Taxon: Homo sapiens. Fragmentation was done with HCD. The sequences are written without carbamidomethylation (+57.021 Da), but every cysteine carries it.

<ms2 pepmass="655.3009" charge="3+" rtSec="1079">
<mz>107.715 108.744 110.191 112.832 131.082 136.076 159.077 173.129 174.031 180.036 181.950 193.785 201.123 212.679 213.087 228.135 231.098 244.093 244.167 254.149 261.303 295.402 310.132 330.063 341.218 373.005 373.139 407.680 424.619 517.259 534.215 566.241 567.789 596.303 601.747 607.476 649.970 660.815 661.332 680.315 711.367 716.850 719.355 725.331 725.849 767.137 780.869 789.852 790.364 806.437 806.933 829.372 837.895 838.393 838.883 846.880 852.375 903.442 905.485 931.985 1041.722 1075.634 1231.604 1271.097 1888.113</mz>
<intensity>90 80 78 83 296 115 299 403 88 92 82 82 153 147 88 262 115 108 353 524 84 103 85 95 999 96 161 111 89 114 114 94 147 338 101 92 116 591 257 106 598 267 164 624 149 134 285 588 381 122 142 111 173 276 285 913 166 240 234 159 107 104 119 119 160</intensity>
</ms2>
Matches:
* ASLNEEEGTQGHPDGTPPK (confidence 99%)
Monoisotopic mass: 1962.8919 Da | Precursor error: -5.6 ppm | Protein's organism: Homo sapiens | Measured neutral mass: 1962.881 Da
Peak identities:
a2	131.082
b2	159.077
int. SL-28	173.129
int. SL	201.123
int. PD	213.087
int. LN	228.135
int. NE	244.093
y2	244.167
b3-18	254.149
y3	341.218
int. NEE	373.139
y10^2	517.259
y11^2	567.789
y6-18	596.303
y13^2	660.815
y7	711.367
y14^2	725.331
y15^2	789.852
y16^2	846.880
b17-17^2	852.375